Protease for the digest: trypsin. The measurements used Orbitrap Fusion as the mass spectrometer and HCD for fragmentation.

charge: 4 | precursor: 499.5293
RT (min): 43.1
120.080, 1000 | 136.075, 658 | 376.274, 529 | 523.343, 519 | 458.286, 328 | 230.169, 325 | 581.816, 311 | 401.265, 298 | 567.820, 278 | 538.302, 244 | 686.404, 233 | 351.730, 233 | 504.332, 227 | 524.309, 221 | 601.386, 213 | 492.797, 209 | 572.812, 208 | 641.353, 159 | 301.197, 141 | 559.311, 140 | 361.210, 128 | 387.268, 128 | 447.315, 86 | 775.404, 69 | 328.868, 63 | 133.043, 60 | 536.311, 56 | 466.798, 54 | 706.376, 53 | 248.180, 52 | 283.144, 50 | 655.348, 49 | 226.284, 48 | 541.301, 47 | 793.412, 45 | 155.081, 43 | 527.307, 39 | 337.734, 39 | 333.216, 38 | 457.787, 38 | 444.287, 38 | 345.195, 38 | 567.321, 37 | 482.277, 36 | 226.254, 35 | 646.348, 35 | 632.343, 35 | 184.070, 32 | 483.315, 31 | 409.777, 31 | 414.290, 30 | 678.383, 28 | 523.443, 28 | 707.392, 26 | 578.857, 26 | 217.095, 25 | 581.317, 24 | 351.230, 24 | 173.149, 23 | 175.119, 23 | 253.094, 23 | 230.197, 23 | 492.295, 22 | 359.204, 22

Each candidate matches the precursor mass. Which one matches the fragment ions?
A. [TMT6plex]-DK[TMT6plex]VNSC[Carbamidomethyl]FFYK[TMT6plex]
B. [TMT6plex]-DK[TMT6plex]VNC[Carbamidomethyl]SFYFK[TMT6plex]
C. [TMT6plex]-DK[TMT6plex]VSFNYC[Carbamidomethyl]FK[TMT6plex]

B, [TMT6plex]-DK[TMT6plex]VNC[Carbamidomethyl]SFYFK[TMT6plex]. b and y ions matched to peaks: 8 for A, 10 for B and 5 for C.

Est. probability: 99%
Identified fragments:
120.080,F immonium
133.043,C(cam) immonium
136.075,Y immonium
230.169,whole tag
345.195,b1
351.730,b2++
376.274,y1
401.265,b3++
458.286,b4++
523.343,y2
538.302,b5++
572.812,b6-H2O++
581.816,b6++
646.348,b7-H2O++
655.348,b7++
686.404,y3